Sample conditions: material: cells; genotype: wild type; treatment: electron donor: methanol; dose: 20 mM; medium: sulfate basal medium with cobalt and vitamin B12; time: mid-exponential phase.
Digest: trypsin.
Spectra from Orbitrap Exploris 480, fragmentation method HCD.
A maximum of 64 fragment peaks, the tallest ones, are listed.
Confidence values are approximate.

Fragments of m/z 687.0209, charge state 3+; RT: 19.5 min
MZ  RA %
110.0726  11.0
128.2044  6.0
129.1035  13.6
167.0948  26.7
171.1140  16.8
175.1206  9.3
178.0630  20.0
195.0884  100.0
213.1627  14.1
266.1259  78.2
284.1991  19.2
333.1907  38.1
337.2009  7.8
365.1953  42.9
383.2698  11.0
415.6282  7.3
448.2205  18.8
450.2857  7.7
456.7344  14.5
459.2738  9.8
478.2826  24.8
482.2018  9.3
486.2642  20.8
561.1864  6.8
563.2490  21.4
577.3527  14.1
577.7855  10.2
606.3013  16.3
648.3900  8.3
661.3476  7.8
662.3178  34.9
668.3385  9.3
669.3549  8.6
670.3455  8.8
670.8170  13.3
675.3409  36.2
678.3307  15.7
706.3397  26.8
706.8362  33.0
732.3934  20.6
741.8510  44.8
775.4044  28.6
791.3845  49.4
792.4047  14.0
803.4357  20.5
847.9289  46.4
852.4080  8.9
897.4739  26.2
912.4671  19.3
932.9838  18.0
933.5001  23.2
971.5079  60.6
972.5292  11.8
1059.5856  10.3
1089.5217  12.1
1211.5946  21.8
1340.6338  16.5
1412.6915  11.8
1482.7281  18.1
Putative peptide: GHAVIVAAEGGGQHLVDDTGR [firm]
Mods: none | Formula: C86H139N29O30 | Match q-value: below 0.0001 | Observed mass: 2058.041 Da | Residues the ladder does not order: G1-H2, G11-Q13, T19-G20
Annotated peaks: 110.0726 is imm H, 167.0948 is y(3)++, 171.1140 is internal AV, 175.1206 is y(1), 195.0884 is b(2), 213.1627 is internal VI, 266.1259 is b(3), 284.1991 is internal AVI, 333.1907 is y(3), 337.2009 is a(4), 365.1953 is b(4), 383.2698 is internal AVIV, 448.2205 is y(4), 450.2857 is a(5), 456.7344 is y(8)++, 478.2826 is b(5), 563.2490 is y(5), 577.3527 is b(6), 577.7855 is y(11)++, 606.3013 is y(12)++, 648.3900 is b(7), 662.3178 is y(6), 670.8170 is y(13)++, 706.3397 is y(14)++, 706.8362 is y(14)++ 13C, 741.8510 is y(15)++, 775.4044 is y(7), 791.3845 is y(16)++, 847.9289 is y(17)++, 897.4739 is y(18)++, 912.4671 is y(8), 932.9838 is y(19)++, 1211.5946 is y(12), 1340.6338 is y(13), 1482.7281 is y(15)